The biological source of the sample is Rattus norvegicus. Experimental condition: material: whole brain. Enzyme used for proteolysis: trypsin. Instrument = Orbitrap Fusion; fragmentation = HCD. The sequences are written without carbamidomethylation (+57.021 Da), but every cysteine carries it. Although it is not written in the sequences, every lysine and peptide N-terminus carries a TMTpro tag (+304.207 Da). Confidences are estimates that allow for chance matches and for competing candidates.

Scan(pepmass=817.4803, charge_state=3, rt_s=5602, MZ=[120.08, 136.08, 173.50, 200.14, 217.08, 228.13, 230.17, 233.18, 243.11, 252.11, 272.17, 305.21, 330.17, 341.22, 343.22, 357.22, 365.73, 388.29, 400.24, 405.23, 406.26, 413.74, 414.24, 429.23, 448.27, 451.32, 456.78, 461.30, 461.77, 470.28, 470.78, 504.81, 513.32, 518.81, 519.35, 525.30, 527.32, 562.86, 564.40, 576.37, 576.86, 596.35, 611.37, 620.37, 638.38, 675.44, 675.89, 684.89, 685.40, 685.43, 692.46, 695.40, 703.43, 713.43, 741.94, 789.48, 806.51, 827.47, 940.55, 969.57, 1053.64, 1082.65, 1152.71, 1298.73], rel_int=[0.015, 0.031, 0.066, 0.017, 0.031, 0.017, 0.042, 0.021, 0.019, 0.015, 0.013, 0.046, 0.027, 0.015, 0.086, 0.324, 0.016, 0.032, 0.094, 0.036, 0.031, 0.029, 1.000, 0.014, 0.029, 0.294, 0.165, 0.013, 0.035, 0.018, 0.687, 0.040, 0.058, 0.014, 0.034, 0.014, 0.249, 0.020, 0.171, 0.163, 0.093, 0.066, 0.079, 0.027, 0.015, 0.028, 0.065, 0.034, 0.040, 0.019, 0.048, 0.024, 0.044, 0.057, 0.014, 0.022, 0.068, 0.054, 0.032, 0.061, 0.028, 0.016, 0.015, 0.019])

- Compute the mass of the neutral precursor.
  The m/z less the proton mass (1.00728), all multiplied by 3, is 2449.419 Da.

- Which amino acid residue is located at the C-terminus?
  Lysine (K)

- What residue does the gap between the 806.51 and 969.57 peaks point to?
  The distance between the peaks is 163.06, which fits the residue mass of tyrosine (Y), 163.06.

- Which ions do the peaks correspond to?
  136.08 is imm. Y; 200.14 is int. NL-CO; 217.08 is int. SE; 228.13 is int. NL; 243.11 is int. NQ; 252.11 is int. HN; 305.21 is cleaved tag; 330.17 is int. SEL; 341.22 is int. NLL; 357.22 is b4²⁺; 405.23 is b5-H2O²⁺; 406.26 is b1; 414.24 is b5²⁺; 429.23 is int. LVSE; 451.32 is y1; 461.77 is b6-H2O²⁺; 470.78 is b6²⁺; 518.81 is b7-NH3²⁺; 519.35 is b2; 527.32 is b7²⁺; 564.40 is y2; 576.37 is b3; 576.86 is b8²⁺; 611.37 is b9-H2O²⁺; 620.37 is b9²⁺; 675.44 is y3-NH3; 675.89 is b10-H2O²⁺; 684.89 is b10²⁺; 685.40 is b10²⁺ 13C; 685.43 is a4; 692.46 is y3; 713.43 is b4; 789.48 is y4-NH3; 806.51 is y4; 827.47 is b5; 940.55 is b6; 969.57 is y5; 1053.64 is b7; 1082.65 is y6; 1152.71 is b8; 1298.73 is y8

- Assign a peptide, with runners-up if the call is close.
  TLGHNLLVSELYNQLK (99%)

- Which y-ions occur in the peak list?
  y1, y2, y3, y4, y5, y6 and y8.

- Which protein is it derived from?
  Cullin-4A (Cul4a, B2RYJ3), residues 709 to 724.

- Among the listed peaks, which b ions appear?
  b1, b2, b3, b4, b5, b6, b7, b8, b9 and b10.

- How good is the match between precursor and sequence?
  Calc. m/z 817.4803, error 0.0 ppm.